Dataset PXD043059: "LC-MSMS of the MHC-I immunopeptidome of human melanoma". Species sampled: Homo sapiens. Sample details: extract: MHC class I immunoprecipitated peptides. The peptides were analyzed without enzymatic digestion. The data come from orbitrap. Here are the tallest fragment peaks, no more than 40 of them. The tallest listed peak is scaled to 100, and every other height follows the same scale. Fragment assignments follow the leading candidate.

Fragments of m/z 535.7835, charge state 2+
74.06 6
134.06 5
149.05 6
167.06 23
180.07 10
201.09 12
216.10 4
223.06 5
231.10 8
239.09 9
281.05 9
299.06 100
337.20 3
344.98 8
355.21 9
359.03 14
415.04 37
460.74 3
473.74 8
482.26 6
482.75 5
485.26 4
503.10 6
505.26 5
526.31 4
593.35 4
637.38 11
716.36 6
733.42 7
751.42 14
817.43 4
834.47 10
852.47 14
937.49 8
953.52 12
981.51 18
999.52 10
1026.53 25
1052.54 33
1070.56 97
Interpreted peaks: y7 716.36, y9 2+ +PR 485.26, b3 +TPR 355.21, b6 +PGK 637.38, b7 +N 751.42, b8 +T 852.47, b9 +E 981.51, y2-H2O 201.09, b3-H2O 337.20, b7-H2O 733.42, b8-H2O 834.47, b9-H2O 2+ 482.26, b9-NH3 2+ 482.75, a1 74.06, a9 953.52, prec 1070.56
Putative peptide: TPRPGKNTEA
Match probability: 0.99
Modified residues: none | Chemical formula: C44H75N15O16 | Error: +0.8 ppm | Share of listed intensity explained: 40% | Cleavages seen: 6 of 9 | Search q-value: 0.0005 | Protein: E3 ubiquitin-protein ligase UBR5 (UBR5, O95071) | Location: 2515-2524 | Taxon: Homo sapiens | Measured neutral mass: 1069.552 Da | Order taken from the database: P2-R3, P4-K6